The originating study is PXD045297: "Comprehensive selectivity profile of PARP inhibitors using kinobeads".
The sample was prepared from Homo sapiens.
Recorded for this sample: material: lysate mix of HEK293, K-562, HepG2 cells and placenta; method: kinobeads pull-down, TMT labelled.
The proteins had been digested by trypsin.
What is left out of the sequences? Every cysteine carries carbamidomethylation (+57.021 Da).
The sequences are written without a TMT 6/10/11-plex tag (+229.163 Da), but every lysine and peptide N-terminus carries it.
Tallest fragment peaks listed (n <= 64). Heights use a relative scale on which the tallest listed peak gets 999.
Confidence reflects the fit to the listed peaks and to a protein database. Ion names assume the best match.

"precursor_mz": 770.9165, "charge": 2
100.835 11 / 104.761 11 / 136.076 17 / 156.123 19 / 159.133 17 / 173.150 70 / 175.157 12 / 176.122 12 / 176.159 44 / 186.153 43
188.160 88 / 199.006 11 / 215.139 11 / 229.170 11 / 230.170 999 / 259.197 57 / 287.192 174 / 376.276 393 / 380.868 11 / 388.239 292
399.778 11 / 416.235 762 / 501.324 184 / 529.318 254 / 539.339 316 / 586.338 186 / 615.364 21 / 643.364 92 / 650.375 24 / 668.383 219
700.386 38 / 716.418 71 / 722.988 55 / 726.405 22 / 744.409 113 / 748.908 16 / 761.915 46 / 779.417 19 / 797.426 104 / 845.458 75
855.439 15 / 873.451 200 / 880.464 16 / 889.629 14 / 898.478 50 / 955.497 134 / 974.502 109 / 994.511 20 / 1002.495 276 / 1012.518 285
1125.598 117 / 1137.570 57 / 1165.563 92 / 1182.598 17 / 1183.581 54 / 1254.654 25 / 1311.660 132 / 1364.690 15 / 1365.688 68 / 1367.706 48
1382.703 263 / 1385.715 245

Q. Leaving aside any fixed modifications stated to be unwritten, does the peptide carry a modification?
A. No, none.

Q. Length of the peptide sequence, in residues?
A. 10 amino acid residues.

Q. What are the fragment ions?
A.
| m/z | ion |
|---|---|
| 230.170 | tag ion |
| 416.235 | b2+ |
| 376.276 | y1+ |
| 539.339 | y2+ |
| 388.239 | a2+ |
| 1012.518 | y7+ |
| 1002.495 | b8+ |
| 529.318 | b3+ |
| 668.383 | y3+ |
| 873.451 | b7+ |
| 586.338 | b4+ |
| 501.324 | a3+ |
| 287.192 | b1+ |
| 955.497 | y6+ |
| 1125.598 | y8+ |
| 744.409 | b6+ |
| 974.502 | a8+ |
| 797.426 | y4+ |
| 1165.563 | b9+ |
| 643.364 | b5+ |
| 845.458 | a7+ |
| 716.418 | a6+ |
| 259.197 | a1+ |
| 1137.570 | a9+ |
| 898.478 | y5+ |
| 761.915 | precursor-H2O++ |
| 1254.654 | y9+ |
| 650.375 | y3-H2O+ |
| 726.405 | b6-H2O+ |
| 615.364 | a5+ |
| 994.511 | y7-H2O+ |
| 779.417 | y4-H2O+ |
| 136.076 | imm Y |
| 880.464 | y5-H2O+ |
| 855.439 | b7-H2O+ |

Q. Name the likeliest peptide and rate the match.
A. GEIGGTEEYK - very strong, 99%

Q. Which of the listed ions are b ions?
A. b1, b2, b3, b4, b5, b6, b7, b8 and b9.

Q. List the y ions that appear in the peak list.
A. y1, y2, y3, y4, y5, y6, y7, y8 and y9.

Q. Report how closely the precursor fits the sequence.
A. The error is -0.1 ppm relative to the theoretical m/z of 770.9166.

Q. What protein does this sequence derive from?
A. ATP-citrate synthase (ACLY, P53396), residues 717 to 726.